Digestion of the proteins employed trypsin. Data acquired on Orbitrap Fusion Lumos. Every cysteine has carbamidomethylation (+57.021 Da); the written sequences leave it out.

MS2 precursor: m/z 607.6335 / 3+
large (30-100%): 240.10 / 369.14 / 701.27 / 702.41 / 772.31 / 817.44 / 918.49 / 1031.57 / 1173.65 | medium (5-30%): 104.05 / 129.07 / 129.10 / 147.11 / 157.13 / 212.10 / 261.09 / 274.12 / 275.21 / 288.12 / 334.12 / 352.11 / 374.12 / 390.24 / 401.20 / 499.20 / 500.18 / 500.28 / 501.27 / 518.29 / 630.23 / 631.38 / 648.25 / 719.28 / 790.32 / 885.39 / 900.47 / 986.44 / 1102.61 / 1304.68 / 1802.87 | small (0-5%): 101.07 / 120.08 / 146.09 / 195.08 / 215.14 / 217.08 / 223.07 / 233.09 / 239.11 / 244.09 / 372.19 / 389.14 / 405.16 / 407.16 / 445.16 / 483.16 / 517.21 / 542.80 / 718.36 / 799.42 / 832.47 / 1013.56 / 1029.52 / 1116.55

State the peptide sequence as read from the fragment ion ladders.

Precursor record: m/z 607.6335 | charge 3+ | neutral mass 1819.879 Da.

The y-ion series, read from the C-terminus, with a start of 19.018 (water plus a proton):
y1 147.11: +128.09 = K
y2 275.21: +128.10 = K
y3 390.24: +115.03 = D
y4 518.29: +128.05 = Q
y5 631.38: +113.09 = L/I
y6 702.41: +71.03 = A
y7 817.44: +115.03 = D
y8 918.49: +101.05 = T
y9 1031.57: +113.08 = L/I
y10 1102.61: +71.04 = A
y11 1173.65: +71.04 = A
y12 1304.68: +131.03 = M
Whole peptide (MH+) minus the last y ion: 516.21 = a gap, left open

Reading from the N-terminal end, the b series starts at a proton (1.007):
b 517.21: +516.20 = a gap, left open
b 648.25: +131.04 = M
b 719.28: +71.03 = A
b 790.32: +71.04 = A

Partial sequence: (516.20 Da)MAALTDALQDKK. Any L could be I.

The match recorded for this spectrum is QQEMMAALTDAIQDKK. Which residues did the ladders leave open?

QQEM accounts for the 516.20 gap (calc. 516.200).
Calculated mass 1819.881 Da; observed 1819.879 Da.

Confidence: very strong
Fragment ions:
mz,ion
101.07,a(1)
104.05,immonium M
129.10,y(1)-H2O
147.11,y(1)
215.14,int(LT)
217.08,int(TD)
233.09,int(EM-CO)
239.11,b(2)-H2O
240.10,b(2)-NH3
244.09,int(QD)
261.09,int(EM)
274.12,int(MAA)
275.21,y(2)
288.12,int(TDA)
334.12,int(MMA)
369.14,b(3)-NH3
372.19,int(QDK)
390.24,y(3)
401.20,int(ALTD)
405.16,int(MMAA)
499.20,b(4)-H2O
500.18,b(4)-NH3
500.28,y(4)-H2O
501.27,y(4)-NH3
517.21,b(4)
518.29,y(4)
542.80,y(10)-H2O 2+
630.23,b(5)-H2O
631.38,y(5)
648.25,b(5)
701.27,b(6)-H2O
702.41,y(6)
718.36,y(13) 2+
719.28,b(6)
772.31,b(7)-H2O
790.32,b(7)
817.44,y(7)
885.39,b(8)-H2O
900.47,y(8)-H2O
918.49,y(8)
986.44,b(9)-H2O
1013.56,y(9)-H2O
1031.57,y(9)
1102.61,y(10)
1173.65,y(11)
1304.68,y(12)